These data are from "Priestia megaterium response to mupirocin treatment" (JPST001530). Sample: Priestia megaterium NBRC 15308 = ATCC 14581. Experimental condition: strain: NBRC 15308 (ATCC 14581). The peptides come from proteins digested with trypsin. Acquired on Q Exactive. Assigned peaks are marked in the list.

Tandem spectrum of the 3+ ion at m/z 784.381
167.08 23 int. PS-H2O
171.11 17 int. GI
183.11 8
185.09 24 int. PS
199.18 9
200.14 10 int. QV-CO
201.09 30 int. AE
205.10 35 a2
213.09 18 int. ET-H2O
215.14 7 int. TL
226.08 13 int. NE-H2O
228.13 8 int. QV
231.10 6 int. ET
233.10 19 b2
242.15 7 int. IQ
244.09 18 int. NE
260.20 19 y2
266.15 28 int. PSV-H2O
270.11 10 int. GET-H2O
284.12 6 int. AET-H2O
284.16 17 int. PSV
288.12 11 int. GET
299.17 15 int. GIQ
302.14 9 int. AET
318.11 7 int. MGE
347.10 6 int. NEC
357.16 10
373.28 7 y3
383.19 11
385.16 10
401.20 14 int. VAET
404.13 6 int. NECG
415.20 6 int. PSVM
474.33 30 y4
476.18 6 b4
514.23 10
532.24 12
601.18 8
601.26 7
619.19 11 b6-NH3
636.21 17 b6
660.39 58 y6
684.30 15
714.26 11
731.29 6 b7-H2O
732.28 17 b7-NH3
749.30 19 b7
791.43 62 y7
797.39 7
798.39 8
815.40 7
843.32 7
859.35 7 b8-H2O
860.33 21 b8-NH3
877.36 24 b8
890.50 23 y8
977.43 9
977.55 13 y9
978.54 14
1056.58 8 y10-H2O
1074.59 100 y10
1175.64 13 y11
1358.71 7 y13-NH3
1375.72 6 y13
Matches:
1. TMNECGIQVAETPSVMGETLIK (0.99)
PTMs: none; Chemical formula: C98H167N25O35S3; Calculated monoisotopic mass: 2350.1219 Da; Backbone bonds with an ion: 15 of 21; Source protein: Succinate--CoA ligase [ADP-forming] subunit alpha (sucD, A0A0B6AQA9); Location: 265-286; Neutral mass: 2350.121 Da; Stretches of unproven order: T1-M2, N3-E4, C5-G6, A10-E11, G17-E18, I21-K22